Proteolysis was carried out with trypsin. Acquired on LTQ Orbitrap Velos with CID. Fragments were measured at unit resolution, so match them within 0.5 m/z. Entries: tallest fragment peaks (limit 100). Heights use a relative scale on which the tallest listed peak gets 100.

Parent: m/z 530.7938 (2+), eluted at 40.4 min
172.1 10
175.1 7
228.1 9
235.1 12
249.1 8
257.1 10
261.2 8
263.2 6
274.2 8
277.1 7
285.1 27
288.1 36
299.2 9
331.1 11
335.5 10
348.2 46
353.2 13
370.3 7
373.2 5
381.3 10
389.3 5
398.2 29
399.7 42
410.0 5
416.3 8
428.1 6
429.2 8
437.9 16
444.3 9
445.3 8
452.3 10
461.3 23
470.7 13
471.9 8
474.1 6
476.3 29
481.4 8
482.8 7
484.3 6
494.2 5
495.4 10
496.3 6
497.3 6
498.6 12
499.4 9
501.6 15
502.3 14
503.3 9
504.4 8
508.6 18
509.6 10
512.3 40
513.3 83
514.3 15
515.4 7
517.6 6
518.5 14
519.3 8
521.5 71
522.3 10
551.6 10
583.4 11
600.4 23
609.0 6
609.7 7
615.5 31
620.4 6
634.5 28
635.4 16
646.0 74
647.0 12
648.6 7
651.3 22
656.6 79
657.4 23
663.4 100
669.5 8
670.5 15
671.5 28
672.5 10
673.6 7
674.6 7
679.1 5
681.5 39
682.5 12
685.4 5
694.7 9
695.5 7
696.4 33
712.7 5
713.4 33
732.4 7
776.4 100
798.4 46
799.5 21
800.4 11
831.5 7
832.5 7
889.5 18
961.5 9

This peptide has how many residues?
It has 10 residues.

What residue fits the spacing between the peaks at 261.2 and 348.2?
The spacing of 87.0 matches serine (S), whose residue mass is 87.0.

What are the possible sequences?
GNIIMAISNK (prob. 0.99)

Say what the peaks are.
- 172.1: b2
- 257.1: a3
- 261.2: y2
- 285.1: b3
- 331.1: y3-NH3
- 348.2: y3
- 370.3: a4
- 381.3: b4-NH3
- 398.2: b4
- 461.3: y4
- 502.3: y9²⁺
- 521.5: precursor-H2O²⁺
- 600.4: b6
- 663.4: y6
- 685.4: a7
- 696.4: b7-NH3
- 713.4: b7
- 776.4: y7
- 889.5: y8

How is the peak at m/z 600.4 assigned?
The identity of the m/z 600.4 peak is b6: the first 6 residues (GNIIMA), charge 1+.

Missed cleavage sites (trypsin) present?
No.

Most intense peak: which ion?
Peak m/z 776.4 -> y7: the last 7 residues (IMAISNK), charge 1+.